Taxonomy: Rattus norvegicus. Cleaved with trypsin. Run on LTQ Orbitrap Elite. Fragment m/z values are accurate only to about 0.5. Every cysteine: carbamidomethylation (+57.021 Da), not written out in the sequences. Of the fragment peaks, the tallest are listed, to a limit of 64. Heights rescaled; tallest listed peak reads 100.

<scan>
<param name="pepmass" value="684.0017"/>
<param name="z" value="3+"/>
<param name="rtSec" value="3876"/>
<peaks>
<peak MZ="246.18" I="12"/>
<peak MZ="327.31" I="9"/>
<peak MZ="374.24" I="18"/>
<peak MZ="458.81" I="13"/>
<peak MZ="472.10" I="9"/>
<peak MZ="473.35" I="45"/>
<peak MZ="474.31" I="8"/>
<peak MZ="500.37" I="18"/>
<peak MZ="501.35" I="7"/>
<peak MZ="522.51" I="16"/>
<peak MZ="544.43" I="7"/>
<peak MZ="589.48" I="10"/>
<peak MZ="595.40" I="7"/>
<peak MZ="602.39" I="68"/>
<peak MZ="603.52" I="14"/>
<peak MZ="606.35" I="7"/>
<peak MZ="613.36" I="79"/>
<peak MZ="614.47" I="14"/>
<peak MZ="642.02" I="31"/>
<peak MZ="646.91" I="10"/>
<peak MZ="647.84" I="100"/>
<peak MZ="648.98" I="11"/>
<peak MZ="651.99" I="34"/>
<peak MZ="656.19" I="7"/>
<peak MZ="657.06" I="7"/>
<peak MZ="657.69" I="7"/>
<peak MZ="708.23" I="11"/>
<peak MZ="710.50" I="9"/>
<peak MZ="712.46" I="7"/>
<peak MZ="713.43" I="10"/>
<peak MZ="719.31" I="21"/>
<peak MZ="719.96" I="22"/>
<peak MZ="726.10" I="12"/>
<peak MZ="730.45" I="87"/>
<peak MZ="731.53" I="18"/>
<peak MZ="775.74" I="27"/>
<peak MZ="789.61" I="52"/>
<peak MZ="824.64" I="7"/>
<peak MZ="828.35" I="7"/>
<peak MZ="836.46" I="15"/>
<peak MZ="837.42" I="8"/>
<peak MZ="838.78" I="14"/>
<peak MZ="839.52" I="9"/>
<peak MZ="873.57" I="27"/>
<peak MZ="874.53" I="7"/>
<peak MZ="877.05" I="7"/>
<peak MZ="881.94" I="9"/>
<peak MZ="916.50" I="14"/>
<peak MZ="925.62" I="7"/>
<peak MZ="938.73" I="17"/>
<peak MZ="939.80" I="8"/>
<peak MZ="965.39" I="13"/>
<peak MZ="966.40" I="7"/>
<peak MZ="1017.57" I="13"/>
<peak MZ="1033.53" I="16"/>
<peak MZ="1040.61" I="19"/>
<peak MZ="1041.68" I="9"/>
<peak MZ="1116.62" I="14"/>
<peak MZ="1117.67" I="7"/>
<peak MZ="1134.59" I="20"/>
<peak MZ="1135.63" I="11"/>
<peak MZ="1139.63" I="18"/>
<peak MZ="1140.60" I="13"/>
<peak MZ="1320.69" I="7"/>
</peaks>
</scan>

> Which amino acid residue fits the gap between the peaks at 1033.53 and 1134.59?
A difference of 101.06 is observed; it matches threonine (T), residue mass 101.05.

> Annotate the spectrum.
730.45 → y6
613.36 → b6
602.39 → y5
789.61 → b13(2+)
473.35 → y4
651.99 → b11-H2O(2+)
873.57 → b8
775.74 → y12(2+)
719.31 → y11(2+)
1134.59 → b10
731.53 → y6 M+1
500.37 → b5 or y8-H2O(2+)
374.24 → y3
938.73 → b16(2+)
1033.53 → b9
916.50 → y7
1116.62 → b10-H2O
614.47 → b6 M+1
603.52 → y5 M+1
458.81 → y7(2+)
1017.57 → y8
246.18 → y2
1135.63 → b10 M+1
713.43 → y6-NH3
589.48 → y9(2+)
710.50 → b7 or y11-H2O(2+)
474.31 → y4 M+1
595.40 → b6-H2O
874.53 → b8 M+1
712.46 → y6-H2O
1117.67 → b10-H2O M+1
1320.69 → b11

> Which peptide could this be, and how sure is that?
IPMSALPYCTWQEVQAR 99%

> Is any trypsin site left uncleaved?
No missed sites.